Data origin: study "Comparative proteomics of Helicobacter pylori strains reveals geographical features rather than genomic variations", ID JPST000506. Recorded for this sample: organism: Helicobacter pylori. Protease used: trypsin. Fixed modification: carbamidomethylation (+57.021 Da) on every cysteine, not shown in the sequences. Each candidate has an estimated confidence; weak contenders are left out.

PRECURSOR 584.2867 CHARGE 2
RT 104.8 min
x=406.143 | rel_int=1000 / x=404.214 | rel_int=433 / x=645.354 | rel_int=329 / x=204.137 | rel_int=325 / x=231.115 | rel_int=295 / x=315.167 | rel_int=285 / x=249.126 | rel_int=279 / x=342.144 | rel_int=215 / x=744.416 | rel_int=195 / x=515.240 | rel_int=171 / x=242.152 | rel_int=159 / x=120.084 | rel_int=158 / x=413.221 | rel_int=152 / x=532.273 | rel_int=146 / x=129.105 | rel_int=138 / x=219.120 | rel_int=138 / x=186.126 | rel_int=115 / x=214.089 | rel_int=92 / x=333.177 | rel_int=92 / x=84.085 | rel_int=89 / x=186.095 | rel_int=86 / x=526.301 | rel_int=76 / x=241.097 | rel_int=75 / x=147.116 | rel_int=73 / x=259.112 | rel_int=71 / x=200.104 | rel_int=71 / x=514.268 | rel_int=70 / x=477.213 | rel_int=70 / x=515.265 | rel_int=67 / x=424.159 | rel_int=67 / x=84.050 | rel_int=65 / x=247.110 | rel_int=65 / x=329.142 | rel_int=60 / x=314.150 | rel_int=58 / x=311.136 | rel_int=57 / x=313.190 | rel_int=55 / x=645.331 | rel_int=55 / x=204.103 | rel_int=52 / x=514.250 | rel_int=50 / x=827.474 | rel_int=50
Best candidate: EFM(ox)VLQAEGK [very high]
PTMs: oxidation on M3
Chemical formula: C51H82N12O17S
Monoisotopic mass: 1166.5642 Da
Error: -4.5 ppm
Matched intensity: 67%
Order not fixed by the main ion series: E1-M3, G9-K10
Annotation: Imm-F (120.084) | y2-H2O (186.126) | int. QA (200.104) | y2 (204.137) | int. LQ (242.152) | int. M(ox)V (247.110) | a2 (249.126) | b2-H2O (259.112) | int. LQA (313.190) | y3-H2O (315.167) | y3 (333.177) | y4 (404.214) | b3-H2O (406.143) | b3 (424.159) | y5-H2O (514.268) | y5-NH3 (515.240) | y5 (532.273) | y6 (645.354) | y7 (744.416)